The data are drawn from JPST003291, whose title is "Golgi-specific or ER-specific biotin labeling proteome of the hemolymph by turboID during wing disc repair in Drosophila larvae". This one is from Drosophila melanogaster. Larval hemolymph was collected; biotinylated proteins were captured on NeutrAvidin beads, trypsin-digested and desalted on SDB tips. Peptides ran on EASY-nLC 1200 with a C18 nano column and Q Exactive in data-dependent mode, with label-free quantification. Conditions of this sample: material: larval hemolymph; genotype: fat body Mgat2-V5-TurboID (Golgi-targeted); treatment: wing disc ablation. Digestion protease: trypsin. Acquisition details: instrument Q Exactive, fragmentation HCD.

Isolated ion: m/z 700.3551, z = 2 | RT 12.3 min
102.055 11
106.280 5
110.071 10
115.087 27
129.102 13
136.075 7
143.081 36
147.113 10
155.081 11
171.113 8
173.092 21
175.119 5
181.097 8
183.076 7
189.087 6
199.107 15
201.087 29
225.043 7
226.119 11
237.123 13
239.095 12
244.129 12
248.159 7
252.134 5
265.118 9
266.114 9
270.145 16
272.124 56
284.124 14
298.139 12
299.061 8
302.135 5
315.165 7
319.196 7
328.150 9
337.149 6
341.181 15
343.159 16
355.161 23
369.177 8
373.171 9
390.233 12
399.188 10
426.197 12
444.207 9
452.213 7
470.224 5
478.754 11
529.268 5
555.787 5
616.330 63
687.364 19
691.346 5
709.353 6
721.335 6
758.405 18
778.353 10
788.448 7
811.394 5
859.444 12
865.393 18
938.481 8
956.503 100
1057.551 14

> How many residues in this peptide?
15 amino acid residues.

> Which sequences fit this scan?
AAEATPTAAPEAATK
Match probability: 0.99
Also possible: -

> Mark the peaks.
[(102.055, "immonium E"), (115.087, "a2"), (129.102, "y1-H2O"), (143.081, "b2"), (147.113, "y1"), (155.081, "internal-AT-H2O"), (171.113, "internal-TP-CO"), (173.092, "internal-AT"), (181.097, "internal-TP-H2O"), (183.076, "internal-AE-H2O"), (199.107, "internal-TP"), (201.087, "internal-AE"), (244.129, "a3"), (248.159, "y2"), (252.134, "internal-ATP-H2O"), (270.145, "internal-ATP"), (272.124, "b3"), (284.124, "internal-EAT-H2O"), (298.139, "internal-APE"), (302.135, "internal-EAT"), (315.165, "a4"), (319.196, "y3"), (341.181, "internal-PTAA"), (343.159, "b4"), (369.177, "internal-AAPE"), (373.171, "internal-AEAT"), (390.233, "y4"), (399.188, "internal-EATP"), (426.197, "b5-H2O"), (444.207, "b5"), (470.224, "internal-PEAAT"), (478.754, "y10^2+"), (555.787, "y12-H2O^2+"), (616.330, "y6"), (687.364, "y7"), (691.346, "p-H2O^2+"), (758.405, "y8"), (859.444, "y9"), (938.481, "y10-H2O"), (956.503, "y10"), (1057.551, "y11")]

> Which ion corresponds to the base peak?
Identity of m/z 956.503: y10 - the last 10 residues (PTAAPEAATK), charge 1+.

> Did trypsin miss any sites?
No, none.